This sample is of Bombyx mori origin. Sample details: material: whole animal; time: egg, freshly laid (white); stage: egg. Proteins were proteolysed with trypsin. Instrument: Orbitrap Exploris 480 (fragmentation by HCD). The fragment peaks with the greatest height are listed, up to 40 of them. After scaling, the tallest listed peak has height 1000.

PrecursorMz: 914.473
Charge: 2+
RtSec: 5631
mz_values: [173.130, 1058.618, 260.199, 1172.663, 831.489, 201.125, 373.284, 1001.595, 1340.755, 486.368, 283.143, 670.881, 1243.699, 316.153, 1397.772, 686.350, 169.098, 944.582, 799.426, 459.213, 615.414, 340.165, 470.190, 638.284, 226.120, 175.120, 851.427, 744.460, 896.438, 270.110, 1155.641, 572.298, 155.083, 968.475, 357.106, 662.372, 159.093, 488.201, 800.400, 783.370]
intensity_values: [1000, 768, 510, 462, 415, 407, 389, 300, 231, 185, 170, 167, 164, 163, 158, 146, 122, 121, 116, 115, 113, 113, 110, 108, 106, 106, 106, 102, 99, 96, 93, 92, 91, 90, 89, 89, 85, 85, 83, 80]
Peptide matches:
1) SLDDGPANGGLSEEIIIK: 99%
Molecular formula: C78H130N20O30
Share of listed intensity explained: 86%
From protein: Uncharacterized protein (A0A8R2M206)
Location: 74-91
Taxon: Bombyx mori
Neutral mass: 1826.931 Da
Order not shown by the fragments: S1-L2, I17-K18
Fragment assignments: 260.199 -> y2 | 373.284 -> y3 | 486.368 -> y4 | 615.414 -> y5 | 744.460 -> y6 | 831.489 -> y7 | 944.582 -> y8 | 1001.595 -> y9 | 1058.618 -> y10 | 1172.663 -> y11 | 1243.699 -> y12 | 1340.755 -> y13 | 670.881 -> y13²⁺ | 1397.772 -> y14 | 201.125 -> b2 | 316.153 -> b3 | 488.201 -> b5 | 1155.641 -> y11-NH3 | 662.372 -> y13-NH3²⁺ | 470.190 -> b5-H2O | 638.284 -> b7-H2O | 173.130 -> a2 | 155.083 -> int(GP) | 169.098 -> int(PA) | 226.120 -> int(GPA) | 270.110 -> int(DGP) | 283.143 -> int(PAN) | 340.165 -> int(GPAN) | 459.213 -> int(LSEE)